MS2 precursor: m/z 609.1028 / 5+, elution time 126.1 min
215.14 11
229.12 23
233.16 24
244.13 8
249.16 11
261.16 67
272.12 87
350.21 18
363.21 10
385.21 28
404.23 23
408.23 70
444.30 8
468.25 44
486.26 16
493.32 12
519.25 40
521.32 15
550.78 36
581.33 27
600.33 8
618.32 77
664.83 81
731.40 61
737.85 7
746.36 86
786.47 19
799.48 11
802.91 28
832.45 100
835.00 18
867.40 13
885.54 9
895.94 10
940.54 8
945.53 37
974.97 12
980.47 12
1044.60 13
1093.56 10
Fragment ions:
y3 +LRR: 444.30
y8++: 550.78
y10++ +LD: 664.83
y11++ +Y: 746.36
y12++ +L: 802.91
y14++ +GE: 895.94
y16++ +GT: 974.97
b2 +VE: 229.12
b9: 980.47
b10 +L: 1093.56
y11-NH3++: 737.85
Rank 1: VEESGEHVILGTGELYLDC[+57.0215]IMHDLRR - 0.90
Formula: C130H209N37O43S2 | Theoretical neutral mass: 3040.4746 Da | Share of listed intensity explained: 26% | Organism: Nematostella vectensis | Observed mass: 3040.478 Da

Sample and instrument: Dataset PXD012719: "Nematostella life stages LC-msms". Sample organism: Nematostella vectensis. Protein cleavage by trypsin. These are HCD spectra acquired on Q Exactive.